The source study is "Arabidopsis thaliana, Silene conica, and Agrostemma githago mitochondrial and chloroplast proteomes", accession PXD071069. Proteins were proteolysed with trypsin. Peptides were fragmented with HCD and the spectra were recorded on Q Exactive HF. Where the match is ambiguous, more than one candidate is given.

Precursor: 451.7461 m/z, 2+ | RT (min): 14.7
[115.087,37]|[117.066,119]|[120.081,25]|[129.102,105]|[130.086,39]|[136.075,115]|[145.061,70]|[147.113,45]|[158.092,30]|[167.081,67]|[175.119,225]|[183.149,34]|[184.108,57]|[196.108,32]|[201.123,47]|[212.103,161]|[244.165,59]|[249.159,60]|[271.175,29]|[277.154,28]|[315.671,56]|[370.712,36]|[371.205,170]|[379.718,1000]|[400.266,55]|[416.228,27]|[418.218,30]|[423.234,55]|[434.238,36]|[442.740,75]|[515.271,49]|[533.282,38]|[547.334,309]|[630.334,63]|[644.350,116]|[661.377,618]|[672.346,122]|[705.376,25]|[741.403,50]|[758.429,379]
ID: GSPNFRPK
Certainty: 99%
PTMs: none
Formula: C40H63N13O11
Theoretical neutral mass: 901.4770 Da
Error: +0.7 ppm
Matched intensity: 76%
Backbone bonds with an ion: 7 of 7
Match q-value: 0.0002
Peak labels:
* 117.066 = a2
* 120.081 = Imm-F
* 129.102 = y1-H2O
* 130.086 = y1-NH3
* 145.061 = b2
* 147.113 = y1
* 184.108 = int. PN-CO
* 212.103 = int. PN
* 244.165 = y2
* 371.205 = y6-NH3²⁺
* 379.718 = y6²⁺
* 400.266 = y3
* 418.218 = int. NFR
* 423.234 = y7²⁺
* 442.740 = precursor-H2O²⁺
* 515.271 = int. PNFR
* 547.334 = y4
* 644.350 = y5-NH3
* 661.377 = y5
* 741.403 = y6-NH3
* 758.429 = y6